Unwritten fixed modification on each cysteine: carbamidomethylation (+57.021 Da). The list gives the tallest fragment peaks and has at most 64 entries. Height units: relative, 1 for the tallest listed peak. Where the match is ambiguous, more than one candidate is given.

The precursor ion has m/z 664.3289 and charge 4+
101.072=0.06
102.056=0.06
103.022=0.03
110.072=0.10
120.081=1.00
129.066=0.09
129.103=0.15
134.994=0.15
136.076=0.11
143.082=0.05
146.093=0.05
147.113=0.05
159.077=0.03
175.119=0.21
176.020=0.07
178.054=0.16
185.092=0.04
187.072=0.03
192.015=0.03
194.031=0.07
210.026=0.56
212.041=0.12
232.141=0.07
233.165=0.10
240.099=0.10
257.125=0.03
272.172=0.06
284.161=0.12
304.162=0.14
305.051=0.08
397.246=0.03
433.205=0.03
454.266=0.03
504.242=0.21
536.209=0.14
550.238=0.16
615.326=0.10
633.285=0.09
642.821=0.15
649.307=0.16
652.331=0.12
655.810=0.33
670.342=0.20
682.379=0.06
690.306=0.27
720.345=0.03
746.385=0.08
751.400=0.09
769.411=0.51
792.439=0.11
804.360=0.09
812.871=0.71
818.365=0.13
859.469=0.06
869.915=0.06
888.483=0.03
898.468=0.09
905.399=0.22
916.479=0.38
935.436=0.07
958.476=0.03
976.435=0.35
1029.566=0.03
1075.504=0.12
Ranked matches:
1) SPVIGSEVFLPNSNHVASGAGEAEER with an M+1 precursor (high)
PTMs: none; Chemical formula: C113H177N33O41; Theoretical neutral mass: 2652.2780 Da; Intensity explained: 65%; Protein: Protein PML (PML, P29590); Position in protein: 530-555; Precursor neutral mass: 2653.286 Da (M+1 peak); Residues whose order the peaks leave open: S1-P2, S6-E7, P11-H15, G19-A20
Peak assignments: 101.072 [int(GA-CO)]; 102.056 [imm E]; 110.072 [imm H]; 120.081 [imm F]; 129.066 [int(GA)]; 159.077 [int(AS)]; 175.119 [y1]; 185.092 [b2]; 187.072 [int(GE)]; 284.161 [b3]; 304.162 [y2]; 397.246 [b4]; 433.205 [y3]; 454.266 [b5]; 504.242 [y4]; 550.238 [int(PNSNH)]; 633.285 [y5]; 649.307 [int(PNSNHV)]; 652.331 [b7-H2O]; 670.342 [b7]; 690.306 [y6]; 751.400 [b8-H2O]; 769.411 [b8]; 804.360 [y16-NH3(2+)]; 812.871 [y16(2+)]; 818.365 [y8]; 888.483 [a9]; 898.468 [b9-H2O]; 905.399 [y9]; 916.479 [b9]; 976.435 [y10]; 1029.566 [b10]; 1075.504 [y11]

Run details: The sample derives from Homo sapiens. The sample: strain: U2OS; material: cells; method: Q Exactive HF; fraction: F1. Proteins were digested with trypsin. Fragmentation mode: HCD.